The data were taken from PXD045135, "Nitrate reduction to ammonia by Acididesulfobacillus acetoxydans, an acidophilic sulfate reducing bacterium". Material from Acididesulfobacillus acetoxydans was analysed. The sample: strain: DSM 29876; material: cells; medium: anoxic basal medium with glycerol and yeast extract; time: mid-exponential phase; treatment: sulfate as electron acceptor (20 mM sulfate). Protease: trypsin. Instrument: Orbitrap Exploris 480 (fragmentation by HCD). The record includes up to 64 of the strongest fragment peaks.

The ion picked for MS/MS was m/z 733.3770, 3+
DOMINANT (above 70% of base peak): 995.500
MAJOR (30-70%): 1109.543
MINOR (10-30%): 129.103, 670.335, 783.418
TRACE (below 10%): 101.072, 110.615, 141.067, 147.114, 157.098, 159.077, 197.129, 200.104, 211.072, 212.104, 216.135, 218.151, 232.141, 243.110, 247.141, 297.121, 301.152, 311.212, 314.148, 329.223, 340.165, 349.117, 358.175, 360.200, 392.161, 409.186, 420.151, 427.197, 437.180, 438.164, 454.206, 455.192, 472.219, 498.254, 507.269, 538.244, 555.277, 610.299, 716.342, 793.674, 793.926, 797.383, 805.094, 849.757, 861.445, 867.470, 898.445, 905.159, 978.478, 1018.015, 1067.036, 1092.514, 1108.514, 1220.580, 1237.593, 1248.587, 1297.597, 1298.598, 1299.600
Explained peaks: {"y2 +GR": 232.141, "y3 +Q": 360.200, "y4 +F": 507.269, "y5 +Y": 670.335, "y6 +I": 783.418, "y7 +D": 898.445, "y8 +P": 995.500, "y8^2": 498.254, "y9 +N": 1109.543, "y9^2": 555.277, "y10 +Q": 1237.593, "y8-17": 978.478, "y9-17": 1092.514, "y10-17": 1220.580, "y10-18^2": 610.299, "GT-18 internal": 141.067, "GT internal": 159.077, "PV internal": 197.129, "AQ internal": 200.104, "NP internal": 212.104, "QN internal": 243.110, "TAQ internal": 301.152, "AQN internal": 314.148, "QNP internal": 340.165, "GTAQ internal": 358.175, "QNPD internal": 455.192, "immonium Q": 101.072}
Best candidate: EHPVLRGTAQNPDIYFQGR
P(correct): 0.99
Modified residues: none
Molecular formula: C97H148N30O29
Calculated monoisotopic mass: 2197.1028 Da
Bonds covered: 9 of 18
Organism: Acididesulfobacillus acetoxydans
Cleavage: one end was not made by the enzyme
Residues the ladder does not order: E1-A9, G18-R19